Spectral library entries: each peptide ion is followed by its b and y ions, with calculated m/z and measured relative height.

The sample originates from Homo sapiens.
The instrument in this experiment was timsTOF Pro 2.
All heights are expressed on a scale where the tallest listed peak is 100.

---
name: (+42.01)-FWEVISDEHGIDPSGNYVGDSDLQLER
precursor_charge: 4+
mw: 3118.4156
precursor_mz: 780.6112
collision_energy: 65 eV
peakList:
- {mz: 175.1190, intensity: 32, ann: "y1"}
- {mz: 273.1557, intensity: 21, ann: "y4 2+"}
- {mz: 304.1616, intensity: 35, ann: "y2"}
- {mz: 387.2112, intensity: 9, ann: "y6 2+"}
- {mz: 417.2456, intensity: 30, ann: "y3"}
- {mz: 545.3042, intensity: 36, ann: "y4"}
- {mz: 593.2642, intensity: 8, ann: "b9 2+"}
- {mz: 604.2766, intensity: 13, ann: "b4"}
- {mz: 658.3882, intensity: 100, ann: "y5"}
- {mz: 678.3170, intensity: 9, ann: "b11 2+"}
- {mz: 733.3495, intensity: 25, ann: "y13 2+"}
- {mz: 773.4152, intensity: 17, ann: "y6"}
- {mz: 827.8728, intensity: 26, ann: "b14 2+"}
- {mz: 860.4472, intensity: 86, ann: "y7"}
- {mz: 882.9054, intensity: 15, ann: "y16 2+"}
- {mz: 939.4474, intensity: 3, ann: "y17 2+"}
- {mz: 975.4742, intensity: 50, ann: "y8"}
- {mz: 1032.4956, intensity: 100, ann: "y9"}
- {mz: 1048.4622, intensity: 9, ann: "b8"}
- {mz: 1158.5223, intensity: 14, ann: "y21 2+"}
- {mz: 1231.5245, intensity: 10, ann: "b22 2+"}
- {mz: 1258.5804, intensity: 6, ann: "y23 2+"}
- {mz: 1294.6273, intensity: 12, ann: "y11"}
- {mz: 1408.6379, intensity: 10, ann: "b25 2+"}
- {mz: 1408.6703, intensity: 10, ann: "y12"}

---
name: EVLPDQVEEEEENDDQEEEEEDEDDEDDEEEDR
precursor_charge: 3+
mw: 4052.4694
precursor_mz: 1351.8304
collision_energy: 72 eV
peakList:
- {mz: 229.1183, intensity: 94, ann: "b2"}
- {mz: 290.1459, intensity: 74, ann: "y2"}
- {mz: 342.2024, intensity: 71, ann: "b3"}
- {mz: 419.1885, intensity: 74, ann: "y3"}
- {mz: 548.2311, intensity: 100, ann: "y4"}
- {mz: 554.2820, intensity: 33, ann: "b5"}
- {mz: 677.2737, intensity: 68, ann: "y5"}
- {mz: 682.3406, intensity: 56, ann: "b6"}
- {mz: 781.4091, intensity: 84, ann: "b7"}
- {mz: 792.3006, intensity: 65, ann: "y6"}
- {mz: 820.2717, intensity: 47, ann: "y13 2+"}
- {mz: 884.7930, intensity: 93, ann: "y14 2+"}
- {mz: 907.3276, intensity: 34, ann: "y7"}
- {mz: 910.4517, intensity: 53, ann: "b8"}
- {mz: 949.3143, intensity: 57, ann: "y15 2+"}
- {mz: 1036.3701, intensity: 11, ann: "y8"}
- {mz: 1039.4943, intensity: 98, ann: "b9"}
- {mz: 1142.3862, intensity: 20, ann: "y18 2+"}
- {mz: 1151.3971, intensity: 38, ann: "y9"}
- {mz: 1168.5369, intensity: 41, ann: "b10"}
- {mz: 1266.4241, intensity: 78, ann: "y10"}
- {mz: 1297.5795, intensity: 26, ann: "b11"}
- {mz: 1395.4667, intensity: 35, ann: "y11"}
- {mz: 1426.6221, intensity: 51, ann: "b12"}
- {mz: 1443.4772, intensity: 24, ann: "y23 2+"}
- {mz: 1507.9985, intensity: 66, ann: "y24 2+"}
- {mz: 1510.4935, intensity: 13, ann: "y12"}
- {mz: 1540.6649, intensity: 49, ann: "b13"}
- {mz: 1572.5198, intensity: 62, ann: "y25 2+"}
- {mz: 1637.0411, intensity: 49, ann: "y26 2+"}
- {mz: 1639.5361, intensity: 47, ann: "y13"}
- {mz: 1770.7189, intensity: 24, ann: "b15"}
- {mz: 1897.6213, intensity: 11, ann: "y15"}
- {mz: 1898.7773, intensity: 21, ann: "b16"}

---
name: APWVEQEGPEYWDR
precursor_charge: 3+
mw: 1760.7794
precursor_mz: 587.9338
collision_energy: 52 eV
peakList:
- {mz: 175.1190, intensity: 43, ann: "y1"}
- {mz: 290.1459, intensity: 52, ann: "y2"}
- {mz: 355.1765, intensity: 99, ann: "b3"}
- {mz: 433.1956, intensity: 54, ann: "y6 2+"}
- {mz: 454.2449, intensity: 54, ann: "b4"}
- {mz: 476.2252, intensity: 48, ann: "y3"}
- {mz: 583.2875, intensity: 100, ann: "b5"}
- {mz: 639.2885, intensity: 55, ann: "y4"}
- {mz: 711.3461, intensity: 23, ann: "b6"}
- {mz: 768.3311, intensity: 51, ann: "y5"}
- {mz: 865.3839, intensity: 15, ann: "y6"}
- {mz: 922.4053, intensity: 30, ann: "y7"}
- {mz: 1051.4480, intensity: 13, ann: "y8"}
- {mz: 1407.6176, intensity: 28, ann: "y11"}

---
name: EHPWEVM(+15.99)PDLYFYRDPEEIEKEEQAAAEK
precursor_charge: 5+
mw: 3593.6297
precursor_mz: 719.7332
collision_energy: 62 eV
peakList:
- {mz: 267.1088, intensity: 100, ann: "b2"}
- {mz: 276.1554, intensity: 40, ann: "y2"}
- {mz: 340.1454, intensity: 36, ann: "b5 2+"}
- {mz: 347.1925, intensity: 22, ann: "y3"}
- {mz: 364.1616, intensity: 45, ann: "b3"}
- {mz: 418.2296, intensity: 18, ann: "y4"}
- {mz: 489.2668, intensity: 30, ann: "y5"}
- {mz: 502.2564, intensity: 31, ann: "y9 2+"}
- {mz: 550.2408, intensity: 49, ann: "b4"}
- {mz: 569.2371, intensity: 35, ann: "b9 2+"}
- {mz: 617.3253, intensity: 29, ann: "y6"}
- {mz: 623.3197, intensity: 50, ann: "y11 2+"}
- {mz: 679.2834, intensity: 53, ann: "b5"}
- {mz: 687.8410, intensity: 12, ann: "y12 2+"}
- {mz: 746.3679, intensity: 50, ann: "y7"}
- {mz: 752.3623, intensity: 34, ann: "y13 2+"}
- {mz: 778.3519, intensity: 57, ann: "b6"}
- {mz: 800.8887, intensity: 74, ann: "y14 2+"}
- {mz: 858.4022, intensity: 17, ann: "y15 2+"}
- {mz: 875.4105, intensity: 60, ann: "y8"}
- {mz: 925.3873, intensity: 43, ann: "b7"}
- {mz: 940.4272, intensity: 23, ann: "b14 2+"}
- {mz: 1003.5055, intensity: 23, ann: "y9"}
- {mz: 1091.5186, intensity: 31, ann: "y18 2+"}
- {mz: 1132.5481, intensity: 24, ann: "y10"}
- {mz: 1173.0503, intensity: 33, ann: "y19 2+"}
- {mz: 1245.6321, intensity: 13, ann: "y11"}
- {mz: 1250.5510, intensity: 6, ann: "b10"}
- {mz: 1287.1057, intensity: 21, ann: "y21 2+"}
- {mz: 1296.5730, intensity: 12, ann: "b20 2+"}
- {mz: 1360.6205, intensity: 18, ann: "b21 2+"}
- {mz: 1589.2109, intensity: 14, ann: "b25 2+"}

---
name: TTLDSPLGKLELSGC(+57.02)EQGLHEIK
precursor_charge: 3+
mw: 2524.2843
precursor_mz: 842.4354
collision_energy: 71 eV
peakList:
- {mz: 203.1026, intensity: 33, ann: "b2"}
- {mz: 260.1969, intensity: 33, ann: "y2"}
- {mz: 389.2395, intensity: 48, ann: "y3"}
- {mz: 431.2137, intensity: 29, ann: "b4"}
- {mz: 518.2457, intensity: 27, ann: "b5"}
- {mz: 526.2984, intensity: 94, ann: "y4"}
- {mz: 557.2715, intensity: 29, ann: "y9 2+"}
- {mz: 578.3164, intensity: 33, ann: "b11 2+"}
- {mz: 585.7822, intensity: 87, ann: "y10 2+"}
- {mz: 615.2985, intensity: 24, ann: "b6"}
- {mz: 629.2982, intensity: 30, ann: "y11 2+"}
- {mz: 639.3824, intensity: 19, ann: "y5"}
- {mz: 678.3745, intensity: 16, ann: "b13 2+"}
- {mz: 696.4039, intensity: 45, ann: "y6"}
- {mz: 728.3825, intensity: 33, ann: "b7"}
- {mz: 750.3616, intensity: 34, ann: "y13 2+"}
- {mz: 785.4040, intensity: 18, ann: "b8"}
- {mz: 806.9036, intensity: 29, ann: "y14 2+"}
- {mz: 824.4625, intensity: 51, ann: "y7"}
- {mz: 870.9511, intensity: 18, ann: "y15 2+"}
- {mz: 899.4618, intensity: 100, ann: "y16 2+"}
- {mz: 913.4989, intensity: 9, ann: "b9"}
- {mz: 943.9619, intensity: 12, ann: "b18 2+"}
- {mz: 953.5051, intensity: 29, ann: "y8"}
- {mz: 956.0038, intensity: 25, ann: "y17 2+"}
- {mz: 1004.5302, intensity: 49, ann: "y18 2+"}
- {mz: 1026.5830, intensity: 29, ann: "b10"}
- {mz: 1048.0463, intensity: 50, ann: "y19 2+"}
- {mz: 1069.0333, intensity: 22, ann: "b20 2+"}
- {mz: 1105.5597, intensity: 65, ann: "y20 2+"}
- {mz: 1113.5358, intensity: 48, ann: "y9"}
- {mz: 1155.6256, intensity: 59, ann: "b11"}
- {mz: 1162.1018, intensity: 51, ann: "y21 2+"}
- {mz: 1170.5571, intensity: 81, ann: "y10"}
- {mz: 1212.6256, intensity: 32, ann: "y22 2+"}
- {mz: 1257.5892, intensity: 52, ann: "y11"}
- {mz: 1268.7096, intensity: 15, ann: "b12"}
- {mz: 1370.6732, intensity: 91, ann: "y12"}
- {mz: 1412.7632, intensity: 5, ann: "b14"}
- {mz: 1499.7158, intensity: 20, ann: "y13"}
- {mz: 1572.7938, intensity: 29, ann: "b15"}
- {mz: 1612.7999, intensity: 33, ann: "y14"}
- {mz: 1701.8364, intensity: 21, ann: "b16"}
- {mz: 1740.8949, intensity: 14, ann: "y15"}
- {mz: 1797.9164, intensity: 4, ann: "y16"}
- {mz: 1829.8949, intensity: 14, ann: "b17"}
- {mz: 1911.0004, intensity: 10, ann: "y17"}